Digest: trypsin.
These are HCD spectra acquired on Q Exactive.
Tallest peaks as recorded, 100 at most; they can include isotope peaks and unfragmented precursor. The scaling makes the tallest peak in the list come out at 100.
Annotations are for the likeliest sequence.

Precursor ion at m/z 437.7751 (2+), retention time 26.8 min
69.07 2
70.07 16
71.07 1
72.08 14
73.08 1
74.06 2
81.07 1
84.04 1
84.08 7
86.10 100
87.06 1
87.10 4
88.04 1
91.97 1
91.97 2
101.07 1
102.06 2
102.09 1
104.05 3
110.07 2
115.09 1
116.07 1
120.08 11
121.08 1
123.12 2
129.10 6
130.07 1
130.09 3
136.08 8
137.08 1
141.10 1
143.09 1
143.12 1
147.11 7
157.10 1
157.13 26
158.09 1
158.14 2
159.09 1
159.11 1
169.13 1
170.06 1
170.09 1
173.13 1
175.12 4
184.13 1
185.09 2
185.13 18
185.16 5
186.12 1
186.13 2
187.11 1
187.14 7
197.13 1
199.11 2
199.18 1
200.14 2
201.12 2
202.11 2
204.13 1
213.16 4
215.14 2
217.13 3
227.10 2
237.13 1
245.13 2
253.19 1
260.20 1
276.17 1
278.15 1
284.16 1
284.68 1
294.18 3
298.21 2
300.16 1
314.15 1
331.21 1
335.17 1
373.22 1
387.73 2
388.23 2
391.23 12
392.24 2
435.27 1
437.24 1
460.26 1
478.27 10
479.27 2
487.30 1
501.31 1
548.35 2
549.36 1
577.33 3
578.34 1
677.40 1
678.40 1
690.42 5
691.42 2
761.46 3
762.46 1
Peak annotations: y1 (147.11), y2 (294.18), y3 (391.23), y4 (478.27), y5 (577.33), y6 (690.42), y7 (761.46), b2 (185.13), b3 (298.21), y1-H2O (129.10), y1-NH3 (130.09), y2-H2O (276.17), y3-H2O (373.22), y4-H2O (460.26), a2 (157.13), SP-CO internal (157.10), VS-CO internal (159.11), SP internal (185.09), LV-CO internal (185.16), VS internal (187.11), LV internal (213.16), PF-CO internal (217.13), PF internal (245.13), VSP internal (284.16), imm. P (70.07), imm. V (72.08), imm. K-NH3 (84.08), imm. L/I (86.10), imm. F (120.08), imm. P+i (71.07), imm. V+i (73.08), imm. L/I+i (87.10), imm. F+i (121.08), a2+i (158.14), b2+i (186.13), y3+i (392.24), y4+i (479.27), y5+i (578.34), y6+i (691.42), y7+i (762.46)
Proposed peptides:
  LALVSPFK - 0.99
Mods: none | Theoretical neutral mass: 873.5324 Da | Precursor error: +3.7 ppm | Intensity explained: 76% | Bond coverage: 7 of 7 | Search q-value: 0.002 | Residues the ladder does not order: none